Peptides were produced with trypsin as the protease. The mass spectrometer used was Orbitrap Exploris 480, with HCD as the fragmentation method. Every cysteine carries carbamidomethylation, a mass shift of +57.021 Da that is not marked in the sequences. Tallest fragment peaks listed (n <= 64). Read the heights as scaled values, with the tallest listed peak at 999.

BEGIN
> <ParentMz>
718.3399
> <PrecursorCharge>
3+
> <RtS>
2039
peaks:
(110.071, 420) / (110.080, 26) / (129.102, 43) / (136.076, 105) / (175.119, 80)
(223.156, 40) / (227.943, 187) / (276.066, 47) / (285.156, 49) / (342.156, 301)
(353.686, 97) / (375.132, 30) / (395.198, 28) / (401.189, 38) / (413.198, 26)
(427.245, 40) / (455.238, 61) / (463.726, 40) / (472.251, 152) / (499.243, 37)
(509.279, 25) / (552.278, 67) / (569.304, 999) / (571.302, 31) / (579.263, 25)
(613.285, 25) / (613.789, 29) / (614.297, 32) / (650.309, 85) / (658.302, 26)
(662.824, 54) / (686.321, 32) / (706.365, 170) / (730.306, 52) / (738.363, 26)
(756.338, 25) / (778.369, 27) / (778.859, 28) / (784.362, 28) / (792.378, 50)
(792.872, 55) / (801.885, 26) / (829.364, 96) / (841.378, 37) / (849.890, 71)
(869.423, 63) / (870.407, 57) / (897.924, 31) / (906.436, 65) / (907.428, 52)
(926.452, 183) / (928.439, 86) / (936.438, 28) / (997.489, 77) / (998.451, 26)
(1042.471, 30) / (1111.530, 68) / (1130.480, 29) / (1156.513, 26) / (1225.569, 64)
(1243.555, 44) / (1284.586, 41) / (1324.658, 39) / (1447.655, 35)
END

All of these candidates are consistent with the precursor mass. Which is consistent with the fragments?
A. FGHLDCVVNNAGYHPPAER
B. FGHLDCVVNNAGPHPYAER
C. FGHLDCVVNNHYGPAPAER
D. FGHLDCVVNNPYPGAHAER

A

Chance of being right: 99%
Fragment matches: 175.12 = y1, 472.25 = y4, 569.30 = y5, 285.16 = y5^2, 706.37 = y6, 353.69 = y6^2, 869.42 = y7, 926.45 = y8, 463.73 = y8^2, 997.49 = y9, 499.24 = y9^2, 1111.53 = y10, 1225.57 = y11, 613.29 = y11^2, 1324.66 = y12, 662.82 = y12^2, 792.38 = y14^2, 849.89 = y15^2, 906.44 = y16^2, 650.31 = y17^3, 342.16 = b3, 455.24 = b4, 730.31 = b6, 829.36 = b7, 928.44 = b8, 1042.47 = b9, 1156.51 = b10, 1284.59 = b12, 1447.66 = b13, 841.38 = b15^2, 552.28 = y5-17, 897.92 = y16-17^2, 427.25 = a4, 276.07 = int(DC), 375.13 = int(DCV), 110.07 = immonium H, 136.08 = immonium Y, 613.79 = y11^2 13C